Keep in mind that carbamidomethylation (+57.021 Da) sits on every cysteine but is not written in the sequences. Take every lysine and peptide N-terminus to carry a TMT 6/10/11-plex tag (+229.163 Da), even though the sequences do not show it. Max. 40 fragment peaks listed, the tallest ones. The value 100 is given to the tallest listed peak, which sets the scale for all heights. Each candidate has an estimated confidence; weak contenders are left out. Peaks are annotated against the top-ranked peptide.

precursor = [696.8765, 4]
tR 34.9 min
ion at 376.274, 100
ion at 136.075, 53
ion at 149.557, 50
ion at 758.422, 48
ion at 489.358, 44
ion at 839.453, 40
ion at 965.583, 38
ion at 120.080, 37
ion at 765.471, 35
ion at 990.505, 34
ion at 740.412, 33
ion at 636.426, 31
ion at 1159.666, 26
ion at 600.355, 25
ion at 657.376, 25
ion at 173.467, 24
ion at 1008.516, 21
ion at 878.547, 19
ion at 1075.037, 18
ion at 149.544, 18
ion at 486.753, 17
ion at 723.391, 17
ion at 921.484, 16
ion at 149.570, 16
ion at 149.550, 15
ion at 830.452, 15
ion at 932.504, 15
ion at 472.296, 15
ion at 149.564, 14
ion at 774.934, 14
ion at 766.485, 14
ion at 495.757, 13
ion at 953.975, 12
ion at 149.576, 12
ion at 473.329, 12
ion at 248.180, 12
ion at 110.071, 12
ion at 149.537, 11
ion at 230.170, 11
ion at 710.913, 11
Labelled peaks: 376.274 is y1, 489.358 is y2, 636.426 is y3, 765.471 is y4, 878.547 is y5, 965.583 is y6, 1159.666 is y8, 774.934 is y11(2+), 839.453 is y12(2+), 932.504 is y14(2+), 472.296 is b2, 600.355 is b3, 657.376 is b4, 758.422 is b5, 921.484 is b6, 1008.516 is b7, 953.975 is b15(2+), 1075.037 is b17(2+), 830.452 is y12-H2O(2+), 740.412 is b5-H2O, 990.505 is b7-H2O, 110.071 is Imm-H, 120.080 is Imm-F, 136.075 is Imm-Y, 230.170 is intact tag
Peptide call: ELQGTYSVEEFIGHSIEFIK
Certainty: very high
Mods: only the fixed ones
Monoisotopic mass: 2783.4787 Da
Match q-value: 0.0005
Stretches of unproven order: E1-L2, E10-I12, G13-H14

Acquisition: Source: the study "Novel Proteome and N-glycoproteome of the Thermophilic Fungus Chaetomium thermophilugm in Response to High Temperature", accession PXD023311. Sample organism: Thermochaetoides thermophila. Experimental condition: strain: CGMCC 3.17990; material: mycelium; medium: CCM medium; time: 3 days growth; temperature: 30, 50 and 55 °C mixed in one TMT set; fraction: 5. Digest: trypsin. Mass spectrometer: Q Exactive Plus. Fragmentation method: HCD.